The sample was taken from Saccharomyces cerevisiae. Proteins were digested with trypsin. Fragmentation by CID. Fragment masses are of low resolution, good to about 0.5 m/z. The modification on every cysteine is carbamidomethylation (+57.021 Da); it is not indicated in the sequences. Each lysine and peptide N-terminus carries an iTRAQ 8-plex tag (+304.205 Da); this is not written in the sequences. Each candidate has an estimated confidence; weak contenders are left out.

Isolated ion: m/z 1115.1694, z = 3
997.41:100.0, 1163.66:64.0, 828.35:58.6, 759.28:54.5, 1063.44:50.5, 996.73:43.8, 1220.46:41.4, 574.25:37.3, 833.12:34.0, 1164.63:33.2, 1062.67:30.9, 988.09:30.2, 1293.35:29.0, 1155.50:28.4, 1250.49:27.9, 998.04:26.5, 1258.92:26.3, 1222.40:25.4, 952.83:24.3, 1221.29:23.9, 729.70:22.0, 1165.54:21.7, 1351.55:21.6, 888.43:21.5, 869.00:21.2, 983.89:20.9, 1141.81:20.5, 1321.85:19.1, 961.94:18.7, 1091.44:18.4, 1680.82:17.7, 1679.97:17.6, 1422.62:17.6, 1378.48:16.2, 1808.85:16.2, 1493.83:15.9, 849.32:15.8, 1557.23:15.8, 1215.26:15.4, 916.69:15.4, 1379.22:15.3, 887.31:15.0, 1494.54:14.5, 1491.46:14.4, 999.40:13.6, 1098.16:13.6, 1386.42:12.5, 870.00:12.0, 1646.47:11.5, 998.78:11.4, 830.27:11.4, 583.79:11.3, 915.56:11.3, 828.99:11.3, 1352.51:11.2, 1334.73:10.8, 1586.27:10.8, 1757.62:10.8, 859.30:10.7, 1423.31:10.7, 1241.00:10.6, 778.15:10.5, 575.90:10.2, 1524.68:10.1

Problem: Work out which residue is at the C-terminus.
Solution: Residue: arginine (R).

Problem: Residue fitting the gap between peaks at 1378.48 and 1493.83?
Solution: The distance between the peaks is 115.35, which fits the residue mass of aspartate (D), 115.03.

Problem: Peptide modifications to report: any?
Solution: Negative.

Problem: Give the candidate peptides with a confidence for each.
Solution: GYGFVSFTSQDDAQNAMDSMQGQDLNGR
Match probability: 99%

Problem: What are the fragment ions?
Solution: 574.25 y5; 759.28 y7; 828.35 b5; 833.12 y15^2; 887.31 y8; 915.56 b6; 961.94 b15^2; 983.89 y18^2; 988.09 b16-18^2; 997.41 b16^2; 1062.67 b17^2 or b7; 1091.44 y20^2; 1141.81 y21^2; 1163.66 b19^2 or b8; 1215.26 y22^2; 1220.46 y11; 1221.29 y11 isotope; 1250.49 b9; 1258.92 y23^2; 1293.35 b21^2; 1321.85 b22^2; 1351.55 y12; 1352.51 y12 isotope; 1378.48 b10; 1422.62 y13; 1491.46 y27^2; 1493.83 b11

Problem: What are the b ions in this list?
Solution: b5, b6, b9, b10, b11, b15, b16, b21 and b22.